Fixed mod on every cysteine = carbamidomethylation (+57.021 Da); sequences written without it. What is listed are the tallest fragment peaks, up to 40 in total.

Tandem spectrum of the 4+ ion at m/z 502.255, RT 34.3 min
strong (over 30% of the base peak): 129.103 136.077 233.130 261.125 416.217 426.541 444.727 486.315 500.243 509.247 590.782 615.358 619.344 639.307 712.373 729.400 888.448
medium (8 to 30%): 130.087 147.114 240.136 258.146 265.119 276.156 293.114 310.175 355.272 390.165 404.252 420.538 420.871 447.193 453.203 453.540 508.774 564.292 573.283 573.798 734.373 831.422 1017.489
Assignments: 147.11 [y(1) +K] | 276.16 [y(2) +E] | 404.25 [y(3) +K] | 619.34 [y(5) +SQ] | 310.18 [y(5)^2+] | 734.37 [y(6) +D] | 831.42 [y(7) +P] | 416.22 [y(7)^2+] | 888.45 [y(8) +G] | 444.73 [y(8)^2+] | 1017.49 [y(9) +E] | 509.25 [y(9)^2+] | 590.78 [y(10)^2+ +Y] | 639.31 [y(11)^2+ +P] | 426.54 [y(11)^3+] | 355.27 [b(3) +KLL] | 486.32 [b(4) +M] | 615.36 [b(5) +E] | 729.40 [b(6) +N] | 129.10 [y(1)-18] | 130.09 [y(1)-17] | 258.15 [y(2)-18] | 500.24 [y(9)-18^2+] | 712.37 [b(6)-17] | 233.13 [int. PY-28] | 261.13 [int. PY] | 265.12 [int. YE-28] | 293.11 [int. YE] | 390.17 [int. PYE] | 447.19 [int. PYEG] | 136.08 [immonium Y]
Putative peptide: KLLMENPYEGPDSQKEK
Confidence in the match: near certain
Formula: C87H140N22O30S | Theoretical neutral mass: 2004.9826 Da | Matched intensity: 87% | Protein: Sister chromatid cohesion protein DCC1 (DSCC1, Q9BVC3) | Measured neutral mass: 2004.991 Da | Order not shown by the fragments: K1-L3, S13-Q14

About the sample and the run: Taxon: Homo sapiens. For digestion, trypsin was used. Which fragmentation method? HCD.